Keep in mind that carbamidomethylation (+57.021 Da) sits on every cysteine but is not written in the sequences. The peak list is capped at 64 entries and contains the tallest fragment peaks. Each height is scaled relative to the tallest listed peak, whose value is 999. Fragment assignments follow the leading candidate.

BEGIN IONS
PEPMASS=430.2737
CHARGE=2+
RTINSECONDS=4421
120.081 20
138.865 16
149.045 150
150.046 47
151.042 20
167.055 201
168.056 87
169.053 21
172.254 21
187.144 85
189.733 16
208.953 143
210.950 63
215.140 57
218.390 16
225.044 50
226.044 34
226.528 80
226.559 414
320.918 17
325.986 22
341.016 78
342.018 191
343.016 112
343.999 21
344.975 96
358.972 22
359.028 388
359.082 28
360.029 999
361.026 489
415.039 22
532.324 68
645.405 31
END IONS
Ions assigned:
y4	532.32
y5	645.41
b2	215.14
a2	187.14
imm. F	120.08
ID: TLIPLFR, 85%
Mods: none
Chemical formula: C42H70N10O9
Calculated mass: 858.5327 Da
Mass error: +0.1 ppm
Intensity explained: 6%
Cleavages seen: 2 of 6
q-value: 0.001
Order not shown by the fragments: T1-L2, P4-R7

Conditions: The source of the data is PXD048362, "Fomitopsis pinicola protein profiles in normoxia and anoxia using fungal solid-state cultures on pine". Sample species: Fomitopsis pinicola. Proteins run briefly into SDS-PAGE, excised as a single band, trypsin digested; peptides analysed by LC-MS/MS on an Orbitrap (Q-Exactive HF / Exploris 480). Proteolysis: trypsin. Note that the instrument was Orbitrap Exploris 480.